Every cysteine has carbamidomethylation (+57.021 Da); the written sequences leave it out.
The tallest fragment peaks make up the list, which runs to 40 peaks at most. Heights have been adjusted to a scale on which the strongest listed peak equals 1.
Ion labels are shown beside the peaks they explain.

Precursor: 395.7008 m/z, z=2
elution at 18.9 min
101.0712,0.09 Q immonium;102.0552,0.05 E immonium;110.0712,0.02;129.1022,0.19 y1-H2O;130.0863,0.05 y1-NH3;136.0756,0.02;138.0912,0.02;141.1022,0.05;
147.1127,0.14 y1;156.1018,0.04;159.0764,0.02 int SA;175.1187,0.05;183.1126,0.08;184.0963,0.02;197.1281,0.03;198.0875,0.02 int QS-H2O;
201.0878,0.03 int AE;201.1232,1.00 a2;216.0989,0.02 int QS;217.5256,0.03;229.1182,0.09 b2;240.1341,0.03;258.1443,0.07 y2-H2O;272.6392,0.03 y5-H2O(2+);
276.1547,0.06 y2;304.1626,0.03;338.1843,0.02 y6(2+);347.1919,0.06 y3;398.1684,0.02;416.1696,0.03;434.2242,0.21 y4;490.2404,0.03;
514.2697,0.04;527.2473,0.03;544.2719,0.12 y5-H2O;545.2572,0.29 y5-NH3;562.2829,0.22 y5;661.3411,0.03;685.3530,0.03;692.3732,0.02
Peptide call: DLQSAEK
Confidence: 99%
PTMs: none; Chemical formula: C32H55N9O14; Precursor mass error: +0.3 ppm; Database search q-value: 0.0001; From protein: Synaptotagmin-1 (SYT1, P21579); Residues: 262-268; Organism: Homo sapiens; Observed mass: 789.387 Da; Residues the ladder does not order: none

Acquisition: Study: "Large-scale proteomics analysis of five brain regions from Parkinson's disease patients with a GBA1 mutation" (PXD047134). Sample source (organism): Homo sapiens. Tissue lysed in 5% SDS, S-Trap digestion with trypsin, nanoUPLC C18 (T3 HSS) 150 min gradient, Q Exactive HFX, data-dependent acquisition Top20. The protease used was trypsin. Method used for fragmentation: HCD.